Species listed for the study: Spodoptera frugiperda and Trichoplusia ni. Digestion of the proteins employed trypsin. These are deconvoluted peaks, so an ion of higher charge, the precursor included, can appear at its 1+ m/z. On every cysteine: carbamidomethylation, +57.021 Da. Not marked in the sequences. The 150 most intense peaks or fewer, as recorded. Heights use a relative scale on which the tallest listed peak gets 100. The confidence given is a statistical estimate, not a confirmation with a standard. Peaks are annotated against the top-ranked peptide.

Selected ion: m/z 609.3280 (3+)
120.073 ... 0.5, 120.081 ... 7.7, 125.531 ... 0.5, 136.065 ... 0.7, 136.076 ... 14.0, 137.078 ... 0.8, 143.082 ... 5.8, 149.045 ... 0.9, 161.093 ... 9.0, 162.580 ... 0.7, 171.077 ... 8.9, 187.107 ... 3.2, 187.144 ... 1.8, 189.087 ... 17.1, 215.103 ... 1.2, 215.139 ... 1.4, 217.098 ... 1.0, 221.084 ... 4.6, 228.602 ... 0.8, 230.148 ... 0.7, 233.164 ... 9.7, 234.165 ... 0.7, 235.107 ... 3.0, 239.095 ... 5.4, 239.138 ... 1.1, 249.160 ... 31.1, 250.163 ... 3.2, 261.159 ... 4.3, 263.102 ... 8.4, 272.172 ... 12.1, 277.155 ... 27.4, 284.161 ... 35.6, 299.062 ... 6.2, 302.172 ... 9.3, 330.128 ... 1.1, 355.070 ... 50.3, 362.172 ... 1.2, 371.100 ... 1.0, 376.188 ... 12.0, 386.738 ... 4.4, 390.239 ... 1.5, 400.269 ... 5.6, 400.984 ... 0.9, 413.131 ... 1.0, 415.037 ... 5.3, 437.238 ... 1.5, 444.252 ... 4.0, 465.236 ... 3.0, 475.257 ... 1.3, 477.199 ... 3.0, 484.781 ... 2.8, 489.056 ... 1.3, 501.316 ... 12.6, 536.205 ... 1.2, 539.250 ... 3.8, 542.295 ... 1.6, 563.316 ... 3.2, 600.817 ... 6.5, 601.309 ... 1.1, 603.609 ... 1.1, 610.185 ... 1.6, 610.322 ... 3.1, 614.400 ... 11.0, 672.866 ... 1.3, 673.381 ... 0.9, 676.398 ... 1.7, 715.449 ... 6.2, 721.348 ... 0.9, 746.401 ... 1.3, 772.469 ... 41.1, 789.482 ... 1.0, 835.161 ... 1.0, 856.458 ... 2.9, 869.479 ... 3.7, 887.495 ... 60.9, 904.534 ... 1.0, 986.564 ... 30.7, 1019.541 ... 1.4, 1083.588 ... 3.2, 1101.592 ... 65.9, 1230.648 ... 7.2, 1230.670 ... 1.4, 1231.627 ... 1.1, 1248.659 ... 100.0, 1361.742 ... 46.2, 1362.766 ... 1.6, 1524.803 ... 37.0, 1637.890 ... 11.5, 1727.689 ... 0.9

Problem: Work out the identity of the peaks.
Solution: 120.081 F immonium, 136.076 Y immonium, 137.078 Y immonium 13C, 161.093 a2, 171.077 b2-18, 187.107 int(DV-28), 187.144 int(TL-28), 189.087 b2, 215.103 int(DV), 215.139 int(TL), 233.164 int(LF-28), 234.165 int(LF-28) 13C, 235.107 int(FD-28), 249.160 int(LY-28), 250.163 int(LY-28) 13C, 261.159 int(LF), 263.102 int(FD), 272.172 y2, 277.155 int(LY), 284.161 b3-18, 302.172 b3, 330.128 int(DVD), 362.172 int(FDV), 376.188 int(LFD), 386.738 y7(2+), 390.239 int(LYL), 400.269 y3, 437.238 a4, 444.252 y8(2+), 465.236 b4, 475.257 int(LFDV), 477.199 int(FDVD), 484.781 y9-18(2+), 501.316 y4, 539.250 int(YLFD), 542.295 y10-18(2+), 614.400 y5, 672.866 y12-17(2+), 715.449 y6, 772.469 y7, 869.479 y8-18, 887.495 y8, 986.564 y9, 1083.588 y10-18, 1101.592 y10, 1230.648 y11-18, 1231.627 y11-17, 1248.659 y11, 1361.742 y12, 1524.803 y13, 1637.890 y14

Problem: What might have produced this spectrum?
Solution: STLYLFDVDGTLTKPR (confident, 99%)

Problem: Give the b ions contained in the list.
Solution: b2, b3 and b4.

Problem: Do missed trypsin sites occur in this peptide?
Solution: None present.

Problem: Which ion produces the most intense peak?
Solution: m/z 1248.659 represents y11, namely the last 11 residues (FDVDGTLTKPR), charge 1+.

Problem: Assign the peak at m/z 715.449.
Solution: That's y6 at m/z 715.449, in other words the last 6 residues (TLTKPR), charge 1+.